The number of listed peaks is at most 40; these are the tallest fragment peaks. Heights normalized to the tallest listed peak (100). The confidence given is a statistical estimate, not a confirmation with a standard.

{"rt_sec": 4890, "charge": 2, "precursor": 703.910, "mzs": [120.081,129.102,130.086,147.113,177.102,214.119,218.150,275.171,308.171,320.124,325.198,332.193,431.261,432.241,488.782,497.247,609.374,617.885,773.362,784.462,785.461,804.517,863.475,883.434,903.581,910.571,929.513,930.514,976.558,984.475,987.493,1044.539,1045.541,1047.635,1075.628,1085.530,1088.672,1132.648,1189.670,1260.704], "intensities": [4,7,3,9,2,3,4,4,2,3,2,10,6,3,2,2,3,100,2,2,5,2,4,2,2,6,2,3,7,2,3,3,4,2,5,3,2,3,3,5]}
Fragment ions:
- 617.885: y13(2+)
- 332.193: y4
- 147.113: y1
- 976.558: b10
- 129.102: y1-H2O
- 910.571: y10
- 431.261: y5
- 1075.628: b11
- 1260.704: b14
- 863.475: b9
- 218.150: y2
- 275.171: y3
- 130.086: y1-NH3
- 214.119: internal VGG
- 609.374: y13-NH3(2+)
- 1189.670: b13
- 432.241: b9(2+)
- 1132.648: b12
- 497.247: b5
- 1047.635: a11
- 488.782: b10(2+)
- 325.198: internal PAR
Putative peptide: GDPARPVVAIVGGAK
Match probability: 0.99
Other contenders: nothing close
Chemical formula: C62H107N19O18
Intensity explained: 80%
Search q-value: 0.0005
Neutral mass: 1405.805 Da
Specificity: one end was not made by the enzyme

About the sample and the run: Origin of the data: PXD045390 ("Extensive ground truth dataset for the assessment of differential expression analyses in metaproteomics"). Cleavage enzyme: trypsin. Spectra were acquired by HCD fragmentation; the instrument was Orbitrap Exploris 480.